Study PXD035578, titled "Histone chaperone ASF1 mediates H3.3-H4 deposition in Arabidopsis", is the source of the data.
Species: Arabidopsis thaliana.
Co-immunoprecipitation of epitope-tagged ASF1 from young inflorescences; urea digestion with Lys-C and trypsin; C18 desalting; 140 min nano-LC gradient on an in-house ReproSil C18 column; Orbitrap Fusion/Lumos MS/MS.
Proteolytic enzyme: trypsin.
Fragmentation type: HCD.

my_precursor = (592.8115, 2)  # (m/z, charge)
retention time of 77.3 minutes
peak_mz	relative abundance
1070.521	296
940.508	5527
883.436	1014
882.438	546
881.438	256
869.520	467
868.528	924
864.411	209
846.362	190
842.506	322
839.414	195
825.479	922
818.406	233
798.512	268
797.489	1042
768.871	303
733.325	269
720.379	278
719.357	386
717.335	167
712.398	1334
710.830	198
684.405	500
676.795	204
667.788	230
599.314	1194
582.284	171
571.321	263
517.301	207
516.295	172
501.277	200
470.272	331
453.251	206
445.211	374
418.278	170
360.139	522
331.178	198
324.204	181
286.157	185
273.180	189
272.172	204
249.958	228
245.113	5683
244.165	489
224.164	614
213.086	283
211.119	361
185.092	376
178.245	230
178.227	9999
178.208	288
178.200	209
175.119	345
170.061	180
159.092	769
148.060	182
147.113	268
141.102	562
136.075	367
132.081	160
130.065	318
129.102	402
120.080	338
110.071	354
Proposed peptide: ARIEELLDPE - 99%
PTMs: none
Theoretical neutral mass: 1183.6085 Da
Mass error: -0.0 ppm
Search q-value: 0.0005
Observed mass: 1183.608 Da
Cleavage: one end was not made by the enzyme
Residues whose order the peaks leave open: A1-E4
Fragment ions: {"y1": 148.060, "y2": 245.113, "y3": 360.139, "b4": 470.272, "b5": 599.314, "b6": 712.398, "b7": 825.479, "b8": 940.508, "b2-17": 211.119, "b3-17": 324.204, "b5-17": 582.284, "a5": 571.321, "a6": 684.405, "a7": 797.489}